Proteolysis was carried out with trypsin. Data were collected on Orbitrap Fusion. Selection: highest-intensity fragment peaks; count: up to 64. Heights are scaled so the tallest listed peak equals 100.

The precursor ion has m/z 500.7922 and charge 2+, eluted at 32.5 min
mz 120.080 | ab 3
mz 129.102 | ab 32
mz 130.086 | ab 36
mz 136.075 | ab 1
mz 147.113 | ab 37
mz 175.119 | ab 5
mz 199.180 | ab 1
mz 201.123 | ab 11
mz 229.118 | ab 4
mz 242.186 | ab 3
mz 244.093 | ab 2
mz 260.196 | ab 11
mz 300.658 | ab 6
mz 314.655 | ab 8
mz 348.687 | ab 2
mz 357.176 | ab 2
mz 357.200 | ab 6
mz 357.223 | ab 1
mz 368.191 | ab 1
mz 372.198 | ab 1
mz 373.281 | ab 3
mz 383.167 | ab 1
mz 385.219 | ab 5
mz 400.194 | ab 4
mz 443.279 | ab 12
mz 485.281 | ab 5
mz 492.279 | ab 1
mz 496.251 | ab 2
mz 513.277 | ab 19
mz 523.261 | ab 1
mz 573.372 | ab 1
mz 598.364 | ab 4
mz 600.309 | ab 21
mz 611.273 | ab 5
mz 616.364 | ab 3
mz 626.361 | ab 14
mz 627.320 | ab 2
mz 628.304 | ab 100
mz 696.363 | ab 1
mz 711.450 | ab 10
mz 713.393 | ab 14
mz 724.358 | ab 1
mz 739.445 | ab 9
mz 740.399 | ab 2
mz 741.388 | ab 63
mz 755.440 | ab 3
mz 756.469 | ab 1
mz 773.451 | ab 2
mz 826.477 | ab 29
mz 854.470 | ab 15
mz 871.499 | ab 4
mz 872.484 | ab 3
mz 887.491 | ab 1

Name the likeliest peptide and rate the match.
DLRNELLK (very high, 99%)

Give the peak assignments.
* 129.102 = y1-18
* 130.086 = y1-17
* 147.113 = y1
* 201.123 = a2
* 229.118 = b2
* 242.186 = y2-18
* 244.093 = internal NE
* 260.196 = y2
* 314.655 = b5^2+
* 357.176 = internal NEL
* 357.223 = a3
* 368.191 = b3-17
* 373.281 = y3
* 385.219 = b3
* 400.194 = internal RNE
* 443.279 = y7^2+
* 492.279 = precursor-17^2+
* 513.277 = internal LRNE
* 600.309 = a5
* 611.273 = b5-17
* 616.364 = y5
* 628.304 = b5
* 713.393 = a6
* 724.358 = b6-17
* 741.388 = b6
* 755.440 = y6-17
* 826.477 = a7
* 854.470 = b7

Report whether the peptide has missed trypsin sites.
Yes, 1; the enzyme did not cut after R3.

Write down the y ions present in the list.
y1, y2, y3, y5 and y7.